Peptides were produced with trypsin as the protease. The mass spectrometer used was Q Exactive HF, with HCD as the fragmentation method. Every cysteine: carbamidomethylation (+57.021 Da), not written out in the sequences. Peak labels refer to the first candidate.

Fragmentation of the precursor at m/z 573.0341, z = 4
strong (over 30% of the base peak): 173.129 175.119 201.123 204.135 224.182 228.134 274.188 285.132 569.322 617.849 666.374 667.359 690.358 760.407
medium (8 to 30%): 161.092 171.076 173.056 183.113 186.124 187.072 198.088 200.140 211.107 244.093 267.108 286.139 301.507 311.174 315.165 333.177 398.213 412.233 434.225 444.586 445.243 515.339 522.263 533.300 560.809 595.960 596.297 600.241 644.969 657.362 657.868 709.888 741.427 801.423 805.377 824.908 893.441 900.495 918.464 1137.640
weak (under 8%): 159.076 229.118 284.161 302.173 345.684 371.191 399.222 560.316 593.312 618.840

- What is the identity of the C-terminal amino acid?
  Lysine (K).

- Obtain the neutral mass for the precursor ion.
  2288.107 Da. Working: subtract the proton mass 1.00728 from the m/z, then multiply by 4.

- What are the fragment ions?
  [(204.14, "y2"), (333.18, "y3"), (434.23, "y4"), (398.21, "y7(2+)"), (618.84, "y11(2+)"), (667.36, "y12(2+)"), (445.24, "y12(3+)"), (824.91, "y15(2+)"), (893.44, "y16(2+)"), (595.96, "y16(3+)"), (173.06, "b2"), (244.09, "b3"), (186.12, "y2-18"), (315.17, "y3-18"), (596.30, "y16(3+) 13C")]

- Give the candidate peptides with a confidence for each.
  GDALFHEGEPGDRLYVVTEGK
Probability correct: 99%

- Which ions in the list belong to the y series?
  y2, y3, y4, y7, y11, y12, y15 and y16.

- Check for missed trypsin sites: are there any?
  Yes; the enzyme missed 1, after R13.

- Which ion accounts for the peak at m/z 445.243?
  The peak at m/z 445.243 is assigned to y12(3+), which represents the last 12 residues (PGDRLYVVTEGK), charge 3+.